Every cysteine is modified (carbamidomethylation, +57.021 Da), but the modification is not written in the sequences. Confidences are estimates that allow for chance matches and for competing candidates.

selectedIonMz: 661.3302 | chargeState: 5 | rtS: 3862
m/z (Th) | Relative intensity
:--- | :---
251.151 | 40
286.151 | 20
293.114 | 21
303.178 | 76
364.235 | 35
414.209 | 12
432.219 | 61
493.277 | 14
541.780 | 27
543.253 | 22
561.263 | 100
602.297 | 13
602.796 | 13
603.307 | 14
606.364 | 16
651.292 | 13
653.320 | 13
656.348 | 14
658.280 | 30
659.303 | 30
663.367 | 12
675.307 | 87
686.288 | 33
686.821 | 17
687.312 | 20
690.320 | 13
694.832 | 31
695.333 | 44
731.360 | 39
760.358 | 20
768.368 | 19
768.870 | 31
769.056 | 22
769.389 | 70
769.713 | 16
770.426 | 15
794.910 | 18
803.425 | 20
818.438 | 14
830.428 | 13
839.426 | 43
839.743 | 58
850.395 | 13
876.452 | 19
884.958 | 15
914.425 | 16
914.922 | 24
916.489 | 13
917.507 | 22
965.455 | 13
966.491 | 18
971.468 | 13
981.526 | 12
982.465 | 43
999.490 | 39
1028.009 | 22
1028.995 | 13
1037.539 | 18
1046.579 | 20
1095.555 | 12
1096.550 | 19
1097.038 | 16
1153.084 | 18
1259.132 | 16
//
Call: ADNKFNKEQQNAFYEILHLPNLNEEQR
Estimated probability: 90%
Mods: none
Elemental formula: C145H220N42O47
Bonds covered: 10 of 26
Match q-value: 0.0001
From protein: Immunoglobulin G-binding protein A (spa, P38507)
Measured neutral mass: 3301.615 Da
Interpreted peaks: 303.18: y2 +QR, 432.22: y3 +E, 561.26: y4 +E, 675.31: y5 +N, 999.49: y8 +PNL, 690.32: b6, 602.30: b10 2+, 694.83: b12 2+ +NA, 768.37: b13 2+ +F, 914.43: b15 2+ +YE, 286.15: y2-NH3, 414.21: y3-H2O, 543.25: y4-H2O, 658.28: y5-NH3, 982.47: y8-NH3, 1095.56: y9-NH3, 364.24: int(ILH), 493.28: int(EILH), 602.80: b10 2+ M+1, 695.33: b12 2+ M+1, 768.87: b13 2+ M+1, 914.92: b15 2+ M+1

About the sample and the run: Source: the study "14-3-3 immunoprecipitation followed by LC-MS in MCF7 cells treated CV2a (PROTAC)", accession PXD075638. Organism of origin: Homo sapiens. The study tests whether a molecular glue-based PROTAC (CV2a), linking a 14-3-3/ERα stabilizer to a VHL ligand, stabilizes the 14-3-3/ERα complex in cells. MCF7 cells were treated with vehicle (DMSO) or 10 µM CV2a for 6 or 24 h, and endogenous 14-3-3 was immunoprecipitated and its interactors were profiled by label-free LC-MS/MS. Sample conditions: strain: MCF7; material: cells; extract: pan-14-3-3 immunoprecipitation. Digestion: trypsin. Instrument = Orbitrap Exploris 480; fragmentation = HCD.